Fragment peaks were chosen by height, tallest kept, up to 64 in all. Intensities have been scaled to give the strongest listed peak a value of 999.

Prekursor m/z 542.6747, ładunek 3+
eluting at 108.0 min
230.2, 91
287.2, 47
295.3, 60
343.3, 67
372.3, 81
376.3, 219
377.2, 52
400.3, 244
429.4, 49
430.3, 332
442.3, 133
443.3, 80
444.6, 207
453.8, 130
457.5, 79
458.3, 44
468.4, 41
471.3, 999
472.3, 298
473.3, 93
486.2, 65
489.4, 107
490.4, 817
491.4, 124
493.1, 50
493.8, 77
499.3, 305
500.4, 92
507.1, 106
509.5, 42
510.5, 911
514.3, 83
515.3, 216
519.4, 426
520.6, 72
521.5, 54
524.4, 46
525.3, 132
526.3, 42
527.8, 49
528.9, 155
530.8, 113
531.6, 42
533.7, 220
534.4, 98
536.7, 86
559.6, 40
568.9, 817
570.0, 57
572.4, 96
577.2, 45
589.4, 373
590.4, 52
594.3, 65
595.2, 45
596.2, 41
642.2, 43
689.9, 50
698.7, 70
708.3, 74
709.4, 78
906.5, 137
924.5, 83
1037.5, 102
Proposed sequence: [TMT6plex]-FLLFSSLVNK[TMT6plex] (0.99)
Elemental formula: C73[13C]8H130N14[15N]2O18
Mass error: +4.0 ppm
Bond coverage: 3 of 9
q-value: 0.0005
Observed mass: 1625.002 Da
Ion assignments: 376.3 -> y1; 589.4 -> y3; 295.3 -> y3^2; 924.5 -> b6; 1037.5 -> b7; 519.4 -> b7^2; 572.4 -> y3-NH3; 906.5 -> b6-H2O; 453.8 -> b6-H2O^2; 510.5 -> b7-H2O^2; 490.4 -> y2 or b2; 568.9 -> y8^2 or b8^2; 536.7 -> parent-H2O^3; 590.4 -> y3 iso1

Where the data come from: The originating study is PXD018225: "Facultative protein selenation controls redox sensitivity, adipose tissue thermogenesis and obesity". In terms of species, the sample is from Mus musculus. Proteolysis was carried out with trypsin. The instrument was LTQ Orbitrap Velos, and the fragmentation method was CID. Fragment tolerance: 0.5 m/z.